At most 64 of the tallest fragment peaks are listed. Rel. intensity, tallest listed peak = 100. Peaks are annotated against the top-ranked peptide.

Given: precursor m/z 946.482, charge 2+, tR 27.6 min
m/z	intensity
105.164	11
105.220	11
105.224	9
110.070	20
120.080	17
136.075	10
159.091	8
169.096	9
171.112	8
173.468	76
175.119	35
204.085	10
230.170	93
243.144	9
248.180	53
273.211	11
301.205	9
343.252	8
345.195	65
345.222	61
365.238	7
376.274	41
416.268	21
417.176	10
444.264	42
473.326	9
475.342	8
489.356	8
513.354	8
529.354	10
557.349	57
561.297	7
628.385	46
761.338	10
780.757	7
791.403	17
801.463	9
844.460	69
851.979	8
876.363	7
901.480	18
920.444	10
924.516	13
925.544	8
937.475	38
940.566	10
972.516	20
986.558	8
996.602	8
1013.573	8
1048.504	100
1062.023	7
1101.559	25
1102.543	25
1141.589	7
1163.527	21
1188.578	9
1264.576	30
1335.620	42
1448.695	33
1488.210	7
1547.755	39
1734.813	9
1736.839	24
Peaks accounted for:
175.119	y1 +R
345.222	y3 +VA
791.403	y7
920.444	y8 +E
1048.504	y10 +GA
1163.527	y11 +D
1264.576	y12 +T
1335.620	y13 +A
1448.695	y14 +L
345.195	b1 +(tmt)-D
444.264	b2 +V
557.349	b3 +L
628.385	b4 +A
844.460	b6 +TD
901.480	b7 +G
972.516	b8 +A
1101.559	b9 +E
1188.578	b10 +S
1547.755	b13 +MLD
416.268	a2
529.354	a3
937.475	prec-H2O²⁺
171.112	int. VA
230.170	whole tag
ID: (tmt)-DVLATDGAESMLDVAR
Confidence: 0.99
Other contenders: nothing close
Modified residues: a TMT 6/10/11-plex tag on the N-terminus
Molecular formula: C76[13C]4H135N20[15N]O29S
Calculated mass: 1890.9560 Da
Backbone bonds with an ion: 12 of 15
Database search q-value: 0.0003
Protein match: Methyltransferase domain-containing protein (CTHT_0046990, G0S9S5)
Observed mass: 1890.949 Da

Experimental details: Species: Thermochaetoides thermophila. Experimental condition: strain: CGMCC 3.17990; material: mycelium; medium: CCM medium; time: 3 days growth; temperature: 30, 50 and 55 °C mixed in one TMT set; fraction: 6. Digestion was done with trypsin. Peptides were fragmented with HCD and the spectra were recorded on Q Exactive Plus.